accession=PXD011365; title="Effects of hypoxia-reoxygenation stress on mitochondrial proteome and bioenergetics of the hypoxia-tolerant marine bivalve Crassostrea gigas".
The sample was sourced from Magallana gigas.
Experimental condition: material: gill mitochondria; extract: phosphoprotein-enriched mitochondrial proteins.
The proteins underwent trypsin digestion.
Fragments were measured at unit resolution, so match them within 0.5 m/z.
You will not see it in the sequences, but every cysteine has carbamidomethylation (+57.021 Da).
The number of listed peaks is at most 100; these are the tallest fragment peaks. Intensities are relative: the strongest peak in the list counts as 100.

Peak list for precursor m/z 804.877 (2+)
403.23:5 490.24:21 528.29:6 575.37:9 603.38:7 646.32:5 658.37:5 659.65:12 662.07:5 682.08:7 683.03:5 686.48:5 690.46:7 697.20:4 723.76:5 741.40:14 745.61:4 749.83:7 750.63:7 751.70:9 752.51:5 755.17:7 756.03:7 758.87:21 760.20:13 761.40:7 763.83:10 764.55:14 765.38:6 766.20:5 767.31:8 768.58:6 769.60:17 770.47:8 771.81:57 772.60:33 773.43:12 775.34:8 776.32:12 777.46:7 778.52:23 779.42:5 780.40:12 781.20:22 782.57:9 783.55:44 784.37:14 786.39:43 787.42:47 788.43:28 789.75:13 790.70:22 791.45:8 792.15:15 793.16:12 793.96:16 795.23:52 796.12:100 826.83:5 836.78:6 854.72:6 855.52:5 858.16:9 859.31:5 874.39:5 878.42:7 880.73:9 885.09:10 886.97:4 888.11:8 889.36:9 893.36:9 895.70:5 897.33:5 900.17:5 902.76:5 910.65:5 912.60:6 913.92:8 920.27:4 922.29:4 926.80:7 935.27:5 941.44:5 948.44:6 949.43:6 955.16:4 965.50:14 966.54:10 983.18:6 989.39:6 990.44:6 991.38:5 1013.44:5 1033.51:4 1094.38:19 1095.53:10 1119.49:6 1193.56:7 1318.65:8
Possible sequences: {"QSAEVESQM[+15.9949]ISVER": "highly likely, 90%"}
Molecular formula: C64H109N19O27S | Calculated monoisotopic mass: 1607.7461 Da | Bonds covered: 7 of 13 | Precursor neutral mass: 1607.739 Da
Ions assigned:
| m/z | ion |
|---|---|
| 403.23 | y3 |
| 490.24 | y4 |
| 603.38 | y5 |
| 796.12 | prec-H2O^2+ |
| 878.42 | y7 |
| 948.44 | y8-NH3 |
| 965.50 | y8 |
| 966.54 | y8 13C |
| 989.39 | b9-NH3 |
| 1094.38 | y9 |
| 1095.53 | y9 13C |
| 1119.49 | b10 |
| 1193.56 | y10 |